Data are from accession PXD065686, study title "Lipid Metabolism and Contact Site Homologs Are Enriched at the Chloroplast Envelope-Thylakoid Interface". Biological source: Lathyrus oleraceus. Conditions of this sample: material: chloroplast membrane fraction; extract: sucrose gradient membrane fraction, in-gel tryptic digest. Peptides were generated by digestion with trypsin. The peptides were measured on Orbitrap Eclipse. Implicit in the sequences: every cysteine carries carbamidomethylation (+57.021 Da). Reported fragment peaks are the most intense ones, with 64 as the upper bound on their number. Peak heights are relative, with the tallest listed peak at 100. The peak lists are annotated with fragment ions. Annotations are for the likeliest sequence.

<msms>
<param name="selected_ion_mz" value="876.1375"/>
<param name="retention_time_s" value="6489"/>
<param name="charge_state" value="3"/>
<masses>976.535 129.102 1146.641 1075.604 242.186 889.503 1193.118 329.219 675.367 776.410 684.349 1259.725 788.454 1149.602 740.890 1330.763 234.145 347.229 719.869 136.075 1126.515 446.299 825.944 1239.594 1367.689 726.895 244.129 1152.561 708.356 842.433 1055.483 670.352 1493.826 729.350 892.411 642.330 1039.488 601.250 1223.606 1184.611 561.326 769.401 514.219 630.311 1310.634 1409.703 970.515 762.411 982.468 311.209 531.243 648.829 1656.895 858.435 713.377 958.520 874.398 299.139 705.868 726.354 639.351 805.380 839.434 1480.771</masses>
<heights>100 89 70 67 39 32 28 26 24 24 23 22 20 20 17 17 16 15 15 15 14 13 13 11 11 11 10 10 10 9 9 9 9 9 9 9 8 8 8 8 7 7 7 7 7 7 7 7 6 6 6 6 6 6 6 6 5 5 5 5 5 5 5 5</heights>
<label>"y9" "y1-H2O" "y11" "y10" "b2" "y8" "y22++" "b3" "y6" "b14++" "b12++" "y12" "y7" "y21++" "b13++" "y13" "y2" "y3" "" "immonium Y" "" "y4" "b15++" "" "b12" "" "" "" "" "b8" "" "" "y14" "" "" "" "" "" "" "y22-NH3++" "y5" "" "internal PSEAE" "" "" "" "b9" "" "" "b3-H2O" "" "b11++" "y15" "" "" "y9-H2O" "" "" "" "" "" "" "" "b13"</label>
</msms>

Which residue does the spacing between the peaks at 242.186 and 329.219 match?
For a gap of 87.033, the match is serine (S), with residue mass 87.032.

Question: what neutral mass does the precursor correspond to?
Evaluating 3 × (m/z − 1.00728) gives 2625.391 Da.

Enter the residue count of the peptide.
24 residues in total.

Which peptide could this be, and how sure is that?
IKSPSEAEKYYAIAVSTLNDVLSK (confident)

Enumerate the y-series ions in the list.
y2, y3, y4, y5, y6, y7, y8, y9, y10, y11, y12, y13, y14, y15, y21 and y22.

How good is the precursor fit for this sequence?
Calculated m/z 876.1373 implies an error of +0.2 ppm.

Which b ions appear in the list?
b2, b3, b8, b9, b11, b12, b13, b14 and b15.

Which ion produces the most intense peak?
The signal at m/z 976.535 is annotated y9: the last 9 residues (STLNDVLSK), charge 1+.